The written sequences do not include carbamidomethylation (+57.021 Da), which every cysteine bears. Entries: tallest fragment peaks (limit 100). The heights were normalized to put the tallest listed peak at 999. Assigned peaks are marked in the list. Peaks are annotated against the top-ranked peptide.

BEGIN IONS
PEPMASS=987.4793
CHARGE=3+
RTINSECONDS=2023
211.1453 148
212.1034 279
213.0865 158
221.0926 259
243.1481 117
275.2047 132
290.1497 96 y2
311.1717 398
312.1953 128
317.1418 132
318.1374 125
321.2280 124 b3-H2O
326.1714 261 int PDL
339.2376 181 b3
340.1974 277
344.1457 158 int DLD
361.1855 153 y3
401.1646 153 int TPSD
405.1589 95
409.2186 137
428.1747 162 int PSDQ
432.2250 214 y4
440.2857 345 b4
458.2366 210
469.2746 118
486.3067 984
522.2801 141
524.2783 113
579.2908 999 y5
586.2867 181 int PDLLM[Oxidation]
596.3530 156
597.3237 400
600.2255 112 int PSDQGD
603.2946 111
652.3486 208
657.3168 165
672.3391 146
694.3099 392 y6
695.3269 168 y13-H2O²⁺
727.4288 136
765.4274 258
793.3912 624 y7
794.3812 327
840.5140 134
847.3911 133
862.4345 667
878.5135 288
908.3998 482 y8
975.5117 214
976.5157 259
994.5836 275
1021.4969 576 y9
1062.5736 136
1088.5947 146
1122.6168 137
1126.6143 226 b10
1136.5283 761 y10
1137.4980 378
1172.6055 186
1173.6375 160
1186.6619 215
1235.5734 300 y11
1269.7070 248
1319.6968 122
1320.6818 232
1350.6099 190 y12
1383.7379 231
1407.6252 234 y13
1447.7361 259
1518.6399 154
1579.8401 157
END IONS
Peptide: KPITPDLLM[Oxidation]TPSDQGDVDLDVDFAADR
Confidence: 0.99
Also possible: -
Molecular formula: C127H202N32O47S
Calculated monoisotopic mass: 2959.4121 Da
Cleavages seen: 15 of 26
Taxon: Mus musculus
Stretches of unproven order: K1-I3, P5-T10, P11-Q14, D26-R27

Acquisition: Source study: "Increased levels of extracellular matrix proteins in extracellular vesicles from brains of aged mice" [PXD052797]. This one is from Mus musculus. Sample details: strain: C57BL/6J; material: brain extracellular vesicles. Proteins were cut into peptides with trypsin. The instrument used was Q Exactive HF.